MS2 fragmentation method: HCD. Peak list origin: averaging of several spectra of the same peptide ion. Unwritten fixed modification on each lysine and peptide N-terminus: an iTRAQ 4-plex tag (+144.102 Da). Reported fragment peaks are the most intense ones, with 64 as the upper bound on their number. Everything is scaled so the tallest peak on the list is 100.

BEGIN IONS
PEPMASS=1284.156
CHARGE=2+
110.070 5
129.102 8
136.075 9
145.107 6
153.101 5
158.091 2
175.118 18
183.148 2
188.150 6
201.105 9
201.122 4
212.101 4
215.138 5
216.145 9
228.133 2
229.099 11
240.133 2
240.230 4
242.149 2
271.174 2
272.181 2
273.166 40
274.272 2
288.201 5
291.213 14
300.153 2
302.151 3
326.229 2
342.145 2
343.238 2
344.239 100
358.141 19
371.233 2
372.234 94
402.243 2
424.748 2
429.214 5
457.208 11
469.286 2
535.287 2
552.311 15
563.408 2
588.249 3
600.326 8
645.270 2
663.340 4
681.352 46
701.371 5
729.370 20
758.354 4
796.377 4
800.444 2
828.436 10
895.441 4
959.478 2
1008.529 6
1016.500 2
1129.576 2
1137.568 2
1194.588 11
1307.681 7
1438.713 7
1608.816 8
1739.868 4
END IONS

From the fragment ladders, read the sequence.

Neutral mass 2566.297 Da (precursor m/z 1284.156, 2+).

y ladder from the C-terminus, baseline water + proton = 19.018:
y1 175.118: +156.100 = R
y2 288.201: +113.083 = L/I
y4 552.311: +264.110 = a mass that would fit T + Y
y5 681.352: +129.041 = E
y6 796.377: +115.025 = D
y7 895.441: +99.064 = V
y8 1008.529: +113.088 = L/I
y9 1137.568: +129.039 = E
y10 1194.588: +57.020 = G
y11 1307.681: +113.093 = L/I
y12 1438.713: +131.032 = M
y14 1608.816: +170.103 = a mass that would fit A + V, or G + L/I
y15 1739.868: +131.052 = M
End of the y ladder to MH+: 827.44 = a gap of unknown composition

Starting from a proton (1.007), the b series reads from the N-terminus:
b1 216.145: +215.138 = A with the terminal +144.10
b2 273.166: +57.021 = G
b3 372.234: +99.068 = V
b4 469.286: +97.052 = P
b5 600.326: +131.040 = M
b6 729.370: +129.044 = E
b7 828.436: +99.066 = V
b8 959.478: +131.042 = M
b9 1016.500: +57.022 = G
b10 1129.576: +113.076 = L/I

From these steps alone: AGVPMEVMGLMLGELVDE[264.110]LR. Each L may be isoleucine.

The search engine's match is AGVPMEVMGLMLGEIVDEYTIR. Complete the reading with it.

The gap of 264.110 is YT, calculated 264.111.
The peptide's calculated mass is 2566.297 Da.

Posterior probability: 99%
Fragment matches: 175.118 (y1 +R), 288.201 (y2 +I), 552.311 (y4 +YT), 681.352 (y5 +E), 796.377 (y6 +D), 895.441 (y7 +V), 1008.529 (y8 +I), 1137.568 (y9 +E), 1194.588 (y10 +G), 1307.681 (y11 +L), 1438.713 (y12 +M), 1608.816 (y14 +GL), 1739.868 (y15 +M), 216.145 (b1 +A), 273.166 (b2 +G), 372.234 (b3 +V), 469.286 (b4 +P), 600.326 (b5 +M), 729.370 (b6 +E), 828.436 (b7 +V), 959.478 (b8 +M), 1016.500 (b9 +G), 1129.576 (b10 +L), 158.091 (y1-NH3), 271.174 (y2-NH3), 371.233 (y3-H2O), 535.287 (y4-NH3), 663.340 (y5-H2O), 188.150 (a1), 344.239 (a3), 701.371 (a6), 800.444 (a7), 201.105 (int. PM-CO), 215.138 (int. TI), 229.099 (int. PM), 300.153 (int. LGE), 302.151 (int. MGL), 358.141 (int. PME), 457.208 (int. VPME), 588.249 (int. PMEVM), 645.270 (int. PMEVMG), 136.075 (immonium Y), 145.107 (cleaved tag)